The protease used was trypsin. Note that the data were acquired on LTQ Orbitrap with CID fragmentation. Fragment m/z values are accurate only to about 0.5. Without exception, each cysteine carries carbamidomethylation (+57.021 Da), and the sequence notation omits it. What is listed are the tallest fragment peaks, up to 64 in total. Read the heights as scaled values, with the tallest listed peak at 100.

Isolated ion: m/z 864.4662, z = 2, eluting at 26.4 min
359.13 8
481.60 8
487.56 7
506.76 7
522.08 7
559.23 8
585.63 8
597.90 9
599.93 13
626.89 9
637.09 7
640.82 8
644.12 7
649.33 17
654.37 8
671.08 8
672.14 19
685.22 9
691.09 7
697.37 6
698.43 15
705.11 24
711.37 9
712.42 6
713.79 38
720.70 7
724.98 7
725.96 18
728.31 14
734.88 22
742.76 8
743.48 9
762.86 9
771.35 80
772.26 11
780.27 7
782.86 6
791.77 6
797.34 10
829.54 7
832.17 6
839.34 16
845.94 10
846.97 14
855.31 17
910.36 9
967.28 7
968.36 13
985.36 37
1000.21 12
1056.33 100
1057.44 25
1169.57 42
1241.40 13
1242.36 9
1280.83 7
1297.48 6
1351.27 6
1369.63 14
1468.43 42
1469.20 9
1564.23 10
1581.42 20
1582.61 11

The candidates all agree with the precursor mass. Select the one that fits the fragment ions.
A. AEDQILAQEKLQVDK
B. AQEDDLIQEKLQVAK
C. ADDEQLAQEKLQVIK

C, i.e. ADDEQLAQEKLQVIK. A count of matched b and y ions gives 2 for A, 7 for B and 23 for C.

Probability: 99%
Fragment matches: 359.13: y3; 559.23: b5; 644.12: a6; 649.33: y11(2+); 672.14: b6; 685.22: b12(2+); 711.37: y6-17; 713.79: y12(2+); 724.98: b7-18; 725.96: b7-17 or b13-18(2+); 728.31: y6; 734.88: b13(2+); 771.35: y13(2+); 839.34: y7-18; 855.31: parent-18(2+); 967.28: y8-18; 968.36: y8-17; 985.36: y8; 1000.21: b9; 1056.33: y9; 1057.44: y9 13C; 1169.57: y10; 1241.40: b11; 1242.36: b11 13C; 1297.48: y11; 1351.27: b12-18; 1369.63: b12; 1468.43: b13; 1581.42: b14; 1582.61: b14 13C